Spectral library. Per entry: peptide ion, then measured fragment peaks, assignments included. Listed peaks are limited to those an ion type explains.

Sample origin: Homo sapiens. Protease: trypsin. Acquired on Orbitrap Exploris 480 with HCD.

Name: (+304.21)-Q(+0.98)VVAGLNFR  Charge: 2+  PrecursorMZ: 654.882
120.080 49 imm. F
158.092 25 y1-NH3
175.118 100 y1
305.160 26 y2-NH3
305.214 29 cleaved tag
322.186 17 y2
406.261 14 a1
419.202 29 y3-NH3
434.256 58 b1
533.324 47 b2
606.335 20 y5
632.393 47 b3
677.371 34 y6
703.430 30 b4
760.451 88 b5
776.439 32 y7
873.534 27 b6
875.508 90 y8
987.580 28 b7
Confidence: secure

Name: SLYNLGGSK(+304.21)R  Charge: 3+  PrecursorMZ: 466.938
136.075 53 imm. Y
173.128 100 a2
175.119 9 y1
201.123 11 b2
278.113 8 internal YN
305.214 4 cleaved tag
404.751 12 y5++
461.292 12 y6++
509.800 6 y7-NH3++
518.314 21 y7++
591.334 2 y8-NH3++
599.845 36 y8++
791.468 5 y5-NH3
808.493 3 y5
Confidence: secure

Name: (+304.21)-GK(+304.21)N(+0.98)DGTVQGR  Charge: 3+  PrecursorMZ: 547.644
158.092 15 y1-NH3
175.119 24 y1
232.140 8 y2
305.214 33 cleaved tag
455.285 16 b3++
512.798 12 b4++
582.828 9 b6-H2O++
591.833 12 b6++
617.335 94 y6
732.361 100 y7
829.378 10 y8-H2O
847.389 25 y8
Confidence: secure

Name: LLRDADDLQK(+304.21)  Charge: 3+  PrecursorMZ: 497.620
199.180 7 a2
226.163 4 y1++
227.174 3 b2
272.135 3 internal RD
281.679 8 y2-NH3++
305.214 12 cleaved tag
383.275 5 b3
400.200 3 b7++
451.319 66 y1
562.350 26 y2-NH3
569.339 4 b5
579.377 20 y2
684.366 14 b6
781.383 3 b7-H2O
799.392 100 b7
884.481 3 a8
912.476 8 b8
Confidence: secure